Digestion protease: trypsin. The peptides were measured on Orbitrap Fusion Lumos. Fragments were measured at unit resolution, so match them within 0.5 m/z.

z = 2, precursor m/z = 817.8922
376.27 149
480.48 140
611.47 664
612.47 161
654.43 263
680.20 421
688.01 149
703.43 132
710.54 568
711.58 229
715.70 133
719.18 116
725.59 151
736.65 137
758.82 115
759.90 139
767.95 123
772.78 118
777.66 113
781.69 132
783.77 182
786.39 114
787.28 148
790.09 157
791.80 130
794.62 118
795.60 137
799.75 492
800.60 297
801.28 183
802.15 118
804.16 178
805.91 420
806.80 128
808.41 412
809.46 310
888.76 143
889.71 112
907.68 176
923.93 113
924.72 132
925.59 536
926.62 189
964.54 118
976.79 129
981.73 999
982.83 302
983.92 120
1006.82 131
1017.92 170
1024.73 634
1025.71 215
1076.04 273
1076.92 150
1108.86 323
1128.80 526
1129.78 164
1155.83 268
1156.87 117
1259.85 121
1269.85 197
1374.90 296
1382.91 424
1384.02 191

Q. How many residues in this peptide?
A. Residues: 14.

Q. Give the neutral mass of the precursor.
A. 1633.770 Da, from (m/z − 1.00728) × 2.

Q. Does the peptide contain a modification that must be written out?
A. No modification to report.

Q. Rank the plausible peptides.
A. FLDMFGDVVMNIPH, probability 0.99

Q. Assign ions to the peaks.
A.
981.73 y9
611.47 y5
1024.73 b9
710.54 y6
925.59 b8
1128.80 y10
1382.91 b12
982.83 y9 13C
1374.90 y12
1155.83 b10
654.43 b5
1025.71 b9 13C
1269.85 b11
1384.02 b12 13C
926.62 b8 13C
907.68 b8-H2O or y8-NH3
1129.78 y10 13C
612.47 y5 13C
688.01 y12^2
376.27 b3
480.48 y4
924.72 y8
1006.82 b9-H2O
1259.85 y11
1156.87 b10 13C

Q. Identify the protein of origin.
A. Pyruvate, phosphate dikinase (SELMODRAFT_230748, D8R4T7), residues 159 to 172 (other genes whose proteins hold it: 1).

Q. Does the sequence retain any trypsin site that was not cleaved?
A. None present.

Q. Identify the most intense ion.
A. Ion y9 is the peak at m/z 981.73: the last 9 residues (GDVVMNIPH), charge 1+.